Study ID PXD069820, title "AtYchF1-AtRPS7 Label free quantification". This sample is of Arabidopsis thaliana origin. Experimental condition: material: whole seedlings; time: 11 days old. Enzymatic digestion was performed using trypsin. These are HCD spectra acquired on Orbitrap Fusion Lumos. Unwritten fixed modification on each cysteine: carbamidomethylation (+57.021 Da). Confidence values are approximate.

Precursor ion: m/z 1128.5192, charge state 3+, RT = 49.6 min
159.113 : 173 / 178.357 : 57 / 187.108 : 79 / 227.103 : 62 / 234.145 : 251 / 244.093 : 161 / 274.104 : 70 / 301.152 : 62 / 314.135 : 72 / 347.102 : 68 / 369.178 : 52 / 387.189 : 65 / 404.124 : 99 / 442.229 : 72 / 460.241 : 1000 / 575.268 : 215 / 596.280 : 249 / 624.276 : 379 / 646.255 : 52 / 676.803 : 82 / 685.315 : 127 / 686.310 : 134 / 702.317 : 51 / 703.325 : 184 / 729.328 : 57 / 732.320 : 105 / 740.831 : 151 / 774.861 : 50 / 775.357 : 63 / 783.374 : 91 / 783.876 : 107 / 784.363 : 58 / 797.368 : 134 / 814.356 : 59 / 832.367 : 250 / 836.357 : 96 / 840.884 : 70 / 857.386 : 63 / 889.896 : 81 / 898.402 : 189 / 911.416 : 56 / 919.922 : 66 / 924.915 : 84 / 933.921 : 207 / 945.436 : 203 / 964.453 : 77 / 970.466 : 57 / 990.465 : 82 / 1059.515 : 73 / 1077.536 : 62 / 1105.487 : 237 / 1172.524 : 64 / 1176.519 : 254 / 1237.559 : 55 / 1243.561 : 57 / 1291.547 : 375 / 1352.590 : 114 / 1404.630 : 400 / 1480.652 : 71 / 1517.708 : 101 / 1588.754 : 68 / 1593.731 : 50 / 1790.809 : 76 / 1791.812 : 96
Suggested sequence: SVNEGHPDKLCDQISDAILDACLEQDPESK
Reliability: 99%
Chemical formula: C139H223N39O55S2 | Theoretical neutral mass: 3382.5293 Da | Matched intensity: 86% | Bond coverage: 22 of 29 | Order not fixed by the main ion series: S1-V2, E4-H6, P7-D8, C22-L23, P27-E28, S29-K30
Assigned peaks: 234.145 (y2+), 460.241 (y4+), 575.268 (y5+), 703.325 (y6+), 832.367 (y7+), 1105.487 (y9+), 1176.519 (y10+), 1291.547 (y11+), 1404.630 (y12+), 1517.708 (y13+), 1588.754 (y14+), 1790.809 (y16+), 187.108 (b2+), 301.152 (b3+), 624.276 (b6+), 836.357 (b8+), 964.453 (b9+), 1077.536 (b10+), 1237.559 (b11+), 1352.590 (b12+), 676.803 (b12++), 1480.652 (b13+), 740.831 (b13++), 1593.731 (b14+), 797.368 (b14++), 840.884 (b15++), 898.402 (b16++), 933.921 (b17++), 990.465 (b18++), 442.229 (y4-H2O+), 685.315 (y6-H2O+), 686.310 (y6-NH3+), 814.356 (y7-H2O+), 1059.515 (b10-H2O+), 732.320 (b13-NH3++), 889.896 (b16-NH3++), 924.915 (b17-H2O++), 159.113 (a2+), 596.280 (a6+), 227.103 (int PE), 244.093 (int NE), 274.104 (int SDA), 314.135 (int PES), 347.102 (int DAC), 387.189 (int ISDA), 404.124 (int CDQ), 729.328 (int PDKLCD), 1791.812 (y16+ iso1)